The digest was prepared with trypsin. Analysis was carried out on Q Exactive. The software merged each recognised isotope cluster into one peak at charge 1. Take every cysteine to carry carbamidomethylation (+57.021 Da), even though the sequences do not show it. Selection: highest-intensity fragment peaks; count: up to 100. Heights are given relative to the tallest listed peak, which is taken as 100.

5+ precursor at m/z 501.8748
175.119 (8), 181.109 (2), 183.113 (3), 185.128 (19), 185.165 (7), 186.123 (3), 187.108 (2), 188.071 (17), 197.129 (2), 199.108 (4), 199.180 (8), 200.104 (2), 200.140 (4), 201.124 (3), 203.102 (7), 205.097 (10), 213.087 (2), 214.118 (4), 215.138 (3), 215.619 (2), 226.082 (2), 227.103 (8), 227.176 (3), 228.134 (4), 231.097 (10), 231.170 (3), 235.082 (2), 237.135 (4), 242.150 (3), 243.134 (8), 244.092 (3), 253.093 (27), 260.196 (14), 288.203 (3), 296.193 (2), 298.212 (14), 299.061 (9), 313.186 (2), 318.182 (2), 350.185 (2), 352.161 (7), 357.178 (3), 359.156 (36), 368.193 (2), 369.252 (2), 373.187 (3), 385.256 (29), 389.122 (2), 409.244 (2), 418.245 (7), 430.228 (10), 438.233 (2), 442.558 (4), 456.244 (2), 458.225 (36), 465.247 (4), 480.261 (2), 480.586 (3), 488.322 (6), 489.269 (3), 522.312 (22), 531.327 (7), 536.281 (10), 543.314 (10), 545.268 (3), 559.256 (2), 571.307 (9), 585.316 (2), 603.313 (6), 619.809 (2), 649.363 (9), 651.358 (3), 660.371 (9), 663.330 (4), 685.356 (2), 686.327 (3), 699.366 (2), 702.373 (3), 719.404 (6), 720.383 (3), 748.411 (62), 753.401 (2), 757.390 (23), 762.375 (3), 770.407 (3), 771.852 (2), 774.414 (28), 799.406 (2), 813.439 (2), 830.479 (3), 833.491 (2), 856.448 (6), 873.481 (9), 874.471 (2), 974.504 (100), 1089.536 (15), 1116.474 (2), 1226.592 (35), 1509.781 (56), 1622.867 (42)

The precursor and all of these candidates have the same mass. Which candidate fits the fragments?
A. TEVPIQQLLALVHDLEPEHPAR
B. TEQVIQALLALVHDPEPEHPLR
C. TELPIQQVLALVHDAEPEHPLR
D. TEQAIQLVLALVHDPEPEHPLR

It is B, TEQVIQALLALVHDPEPEHPLR. b and y ions matched: 3 for A, 20 for B, 7 for C and 17 for D.

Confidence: 99%
Assignments:
175.119	y_1
185.128	internal AL
199.108	internal PE-CO
199.180	internal LL-CO
200.104	internal QA
200.140	internal QV-CO
203.102	a_2
213.087	b_2-H2O
227.103	internal PE
227.176	internal LL
228.134	internal QV
231.097	b_2
237.135	internal VH
242.150	internal IQ
253.093	internal HD
288.203	y_2
298.212	internal ALL
313.186	internal IQA
352.161	internal VHD
357.178	internal EQV
359.156	b_3
369.252	internal ALLA
385.256	y_3
430.228	y_7-H2O++
442.558	y_11+++
458.225	b_4
465.247	internal LVHD
522.312	y_4
543.314	a_5
545.268	y_9++
571.307	b_5
651.358	y_5
663.330	y_11++
699.366	b_6
748.411	y_6
770.407	b_7
974.504	y_8
1089.536	y_9
1226.592	y_10
1509.781	y_13
1622.867	y_14